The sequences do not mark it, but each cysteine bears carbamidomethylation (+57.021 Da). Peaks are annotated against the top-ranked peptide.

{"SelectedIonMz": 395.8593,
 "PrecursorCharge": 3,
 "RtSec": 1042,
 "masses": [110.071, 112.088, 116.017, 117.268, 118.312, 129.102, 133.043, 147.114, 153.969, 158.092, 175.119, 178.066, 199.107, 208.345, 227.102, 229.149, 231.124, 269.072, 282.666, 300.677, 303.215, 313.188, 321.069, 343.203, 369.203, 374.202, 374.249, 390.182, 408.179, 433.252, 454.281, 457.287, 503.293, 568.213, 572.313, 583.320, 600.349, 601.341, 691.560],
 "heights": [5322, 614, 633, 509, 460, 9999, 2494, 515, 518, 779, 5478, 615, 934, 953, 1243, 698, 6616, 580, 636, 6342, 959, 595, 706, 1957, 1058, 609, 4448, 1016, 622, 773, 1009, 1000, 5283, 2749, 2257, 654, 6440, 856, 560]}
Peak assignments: 175.119 = y1+, 303.215 = y2+, 374.249 = y3+, 503.293 = y4+, 600.349 = y5+, 300.677 = y5++, 369.203 = y6++, 433.252 = y7++, 321.069 = b2+, 158.092 = y1-NH3+, 583.320 = y5-NH3+, 568.213 = b4-H2O+, 133.043 = a1+, 390.182 = p-NH3+++, 199.107 = internal PE-CO, 227.102 = internal PE, 110.071 = imm(H), 112.088 = imm(R-NH3)
Putative peptide: CCKHPEAKR
Confidence in the match: 99%
Other candidates: nothing close
Mods: only the fixed ones; Calculated mass: 1184.5543 Da; Intensity explained: 59%; Protein match: Albumin (ALB, P02768); Taxon: Homo sapiens; Neutral mass: 1184.556 Da; Order not shown by the fragments: none

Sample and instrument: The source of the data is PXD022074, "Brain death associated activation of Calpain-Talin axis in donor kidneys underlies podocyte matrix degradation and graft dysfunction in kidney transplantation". Sample species: Homo sapiens. Experimental condition: run type: fraction series; material: kidney cortex biopsy, pooled; fraction: gel slice 06. Proteolytic enzyme: trypsin. What were the spectra measured on? Q Exactive HF.